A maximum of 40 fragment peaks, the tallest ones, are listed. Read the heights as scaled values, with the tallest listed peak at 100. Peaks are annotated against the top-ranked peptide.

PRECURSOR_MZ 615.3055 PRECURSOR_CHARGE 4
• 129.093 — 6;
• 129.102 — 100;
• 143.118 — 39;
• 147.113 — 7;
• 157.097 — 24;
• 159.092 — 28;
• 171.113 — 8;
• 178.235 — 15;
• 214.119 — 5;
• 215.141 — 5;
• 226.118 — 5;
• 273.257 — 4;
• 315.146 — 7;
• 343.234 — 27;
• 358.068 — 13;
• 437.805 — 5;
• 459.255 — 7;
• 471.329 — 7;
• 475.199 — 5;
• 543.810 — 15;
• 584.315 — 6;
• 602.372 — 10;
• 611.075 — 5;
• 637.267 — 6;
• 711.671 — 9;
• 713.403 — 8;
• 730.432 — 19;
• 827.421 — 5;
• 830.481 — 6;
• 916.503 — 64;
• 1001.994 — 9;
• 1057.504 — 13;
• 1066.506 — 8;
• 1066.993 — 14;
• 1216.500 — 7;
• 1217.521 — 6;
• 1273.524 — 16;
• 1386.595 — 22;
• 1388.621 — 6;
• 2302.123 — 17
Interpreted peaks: 147.113 = y1 | 343.234 = y3 | 471.329 = y4 | 602.372 = y5 | 730.432 = y6 | 916.503 = y7 | 543.810 = y9²⁺ | 1001.994 = y16²⁺ | 1066.506 = y17²⁺ | 2302.123 = y19 | 157.097 = b2 | 214.119 = b3 | 713.403 = y6-NH3 | 1057.504 = y17-H2O²⁺ | 129.102 = a2 | 143.118 = internal-GI-CO | 171.113 = internal-GI | 315.146 = internal-WQ | 159.092 = imm. W
ID: GVGIENC[Carbamidomethyl]HYLNDGLWQMKPVK, 99%
Theoretical neutral mass: 2457.1933 Da
Mass error: -0.2 ppm
Share of listed intensity explained: 71%
Backbone bonds with an ion: 11 of 20
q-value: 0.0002
Precursor neutral mass: 2457.193 Da
Residues the ladder does not order: G1-V2, N6-D12, G13-L14, P19-V20

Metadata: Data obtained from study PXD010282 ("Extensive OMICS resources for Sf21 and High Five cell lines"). The study's record names Spodoptera frugiperda and Trichoplusia ni. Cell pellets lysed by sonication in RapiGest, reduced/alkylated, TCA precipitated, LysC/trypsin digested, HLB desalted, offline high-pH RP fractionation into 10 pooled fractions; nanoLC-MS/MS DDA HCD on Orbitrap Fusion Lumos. Experimental condition: strain: High Five; material: cells; extract: tryptic peptides, high pH reversed-phase prefractionated; method: MaxQuant Andromeda peak list, HCD FTMS. Protease for the digest: trypsin. Fragment peaks have been charge-reduced to 1+ wherever their charge could be determined.